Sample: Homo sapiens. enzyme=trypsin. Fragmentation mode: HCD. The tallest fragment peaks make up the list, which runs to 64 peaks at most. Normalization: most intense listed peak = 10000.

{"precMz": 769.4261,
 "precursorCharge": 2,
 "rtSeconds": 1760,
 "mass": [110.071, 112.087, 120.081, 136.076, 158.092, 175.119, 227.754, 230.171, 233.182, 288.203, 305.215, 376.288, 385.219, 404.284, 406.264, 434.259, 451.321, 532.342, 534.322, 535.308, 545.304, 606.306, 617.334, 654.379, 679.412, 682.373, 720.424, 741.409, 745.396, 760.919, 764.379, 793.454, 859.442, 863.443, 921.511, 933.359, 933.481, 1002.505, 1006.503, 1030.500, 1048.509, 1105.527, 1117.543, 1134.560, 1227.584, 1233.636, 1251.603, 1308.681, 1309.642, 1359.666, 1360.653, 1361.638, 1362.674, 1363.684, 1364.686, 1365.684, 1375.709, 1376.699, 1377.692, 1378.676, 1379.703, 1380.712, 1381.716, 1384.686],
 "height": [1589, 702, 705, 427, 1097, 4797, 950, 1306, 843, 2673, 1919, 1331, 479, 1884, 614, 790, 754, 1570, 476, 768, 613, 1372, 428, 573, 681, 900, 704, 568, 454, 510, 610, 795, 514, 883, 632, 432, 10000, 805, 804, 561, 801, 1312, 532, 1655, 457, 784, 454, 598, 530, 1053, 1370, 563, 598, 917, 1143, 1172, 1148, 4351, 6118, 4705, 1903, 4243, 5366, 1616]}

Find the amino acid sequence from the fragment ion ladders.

With a charge of 2+, the precursor at m/z 769.4261 amounts to 1536.838 Da as a neutral molecule.

y series (read from the C-terminus; start 19.018, water plus a proton):
y1 175.119: +156.101 = R
y2 288.203: +113.084 = L/I
y? 617.334: +329.131 = unidentified residues
y? 745.396: +128.062 = Q
y? 859.442: +114.046 = N
y? 1006.503: +147.061 = F
y? 1134.560: +128.057 = Q
Delta mass, final y ion to intact peptide (MH+): 403.28 = V with the terminal +304.21

b-ion series, N-terminus onward, starting at 1.007 (a proton):
b1 404.284: +403.277 = V with the terminal +304.21
b2 532.342: +128.058 = Q
b3 679.412: +147.070 = F
b4 793.454: +114.042 = N
b5 921.511: +128.057 = Q

Putting the steps together: (tmtpro)-VQFNQ[gap 329.131]LR. This is not a full sequence. L = Leu or Ile.

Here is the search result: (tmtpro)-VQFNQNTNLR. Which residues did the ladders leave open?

329.131: NTN, 329.134 by calculation
Total: 1536.833 Da calculated, 1536.838 Da from the precursor.

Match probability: 0.99
Peak labels:
175.119  y1
288.203  y2
617.334  y5
745.396  y6
859.442  y7
1006.503  y8
1134.560  y9
404.284  b1
532.342  b2
679.412  b3
793.454  b4
921.511  b5
158.092  y1-NH3
385.219  y3-NH3
1117.543  y9-NH3
376.288  a1
112.087  immonium R-NH3
120.081  immonium F
305.215  tag ion